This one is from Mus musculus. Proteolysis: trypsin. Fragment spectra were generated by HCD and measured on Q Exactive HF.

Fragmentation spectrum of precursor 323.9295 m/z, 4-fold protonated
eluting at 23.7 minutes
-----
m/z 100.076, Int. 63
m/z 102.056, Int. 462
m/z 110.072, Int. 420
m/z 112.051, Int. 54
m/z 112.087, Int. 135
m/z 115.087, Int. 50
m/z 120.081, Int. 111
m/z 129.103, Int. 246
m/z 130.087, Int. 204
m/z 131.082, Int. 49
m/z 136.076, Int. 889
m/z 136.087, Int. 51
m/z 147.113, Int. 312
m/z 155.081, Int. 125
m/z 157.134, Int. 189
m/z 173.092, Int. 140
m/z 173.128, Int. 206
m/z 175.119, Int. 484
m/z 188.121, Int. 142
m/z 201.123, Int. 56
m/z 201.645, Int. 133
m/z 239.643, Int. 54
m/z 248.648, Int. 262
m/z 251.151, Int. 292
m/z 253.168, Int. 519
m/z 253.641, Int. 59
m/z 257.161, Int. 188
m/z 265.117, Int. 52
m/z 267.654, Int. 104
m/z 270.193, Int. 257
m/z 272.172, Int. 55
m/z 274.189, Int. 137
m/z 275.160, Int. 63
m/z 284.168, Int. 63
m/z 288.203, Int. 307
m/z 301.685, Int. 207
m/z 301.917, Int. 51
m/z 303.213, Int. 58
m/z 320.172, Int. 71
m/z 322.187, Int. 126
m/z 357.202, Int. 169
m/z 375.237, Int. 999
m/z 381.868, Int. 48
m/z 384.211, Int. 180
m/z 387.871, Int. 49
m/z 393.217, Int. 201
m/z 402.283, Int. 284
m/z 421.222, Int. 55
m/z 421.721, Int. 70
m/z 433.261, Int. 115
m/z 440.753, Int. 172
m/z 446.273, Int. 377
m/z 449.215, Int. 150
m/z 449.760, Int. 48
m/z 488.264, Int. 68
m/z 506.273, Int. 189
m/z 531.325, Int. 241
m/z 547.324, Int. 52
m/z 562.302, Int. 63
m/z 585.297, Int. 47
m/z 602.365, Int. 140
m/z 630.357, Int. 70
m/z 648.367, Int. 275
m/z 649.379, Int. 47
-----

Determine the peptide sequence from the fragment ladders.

The precursor's neutral mass is 1291.689 Da, given m/z 323.9295 and charge 4+.

The y series is read from the C-terminus and starts from water plus a proton (19.018):
y1 147.113: +128.095 = K
y2 303.213: +156.100 = R
y3 402.283: +99.070 = V
y4 531.325: +129.042 = E
y5 602.365: +71.040 = A
MH+ exceeds the last y ion by 690.33, corresponding to a gap, left open

Here is the b series, read from the N-terminus and starting from a proton (1.007):
b2 270.193: +269.186 = perhaps L/I + R (order unknown)
b3 433.261: +163.068 = Y
b4 562.302: +129.041 = E

From b 562.302, y 602.365 and the neutral mass: 129.04 = E

Together the steps give {269.186}YEEAEVRK, with each open stretch written as its mass.

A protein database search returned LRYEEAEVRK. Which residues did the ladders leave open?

269.186: LR, 269.185 by calculation
Peptide mass: 1291.688 Da (calculated).

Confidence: very strong
What each peak is: 102.056 is imm E, 112.087 is imm R-NH3, 129.103 is y1-H2O, 130.087 is y1-NH3, 136.076 is imm Y, 147.113 is y1, 201.645 is y3++, 253.168 is b2-NH3, 257.161 is y4-H2O++, 270.193 is b2, 301.685 is y5++, 303.213 is y2, 357.202 is y6-H2O++, 402.283 is y3, 421.721 is y7-H2O++, 433.261 is b3, 449.215 is int. RYE, 531.325 is y4, 562.302 is b4, 602.365 is y5
Further peaks fit a co-eluting peptide: ALHTTASLR/3 at m/z 323.85, with 175.119 is y1, 288.203 is y2, 322.187 is b3, 375.237 is y3, 446.273 is y4, 547.324 is y5, 648.367 is y6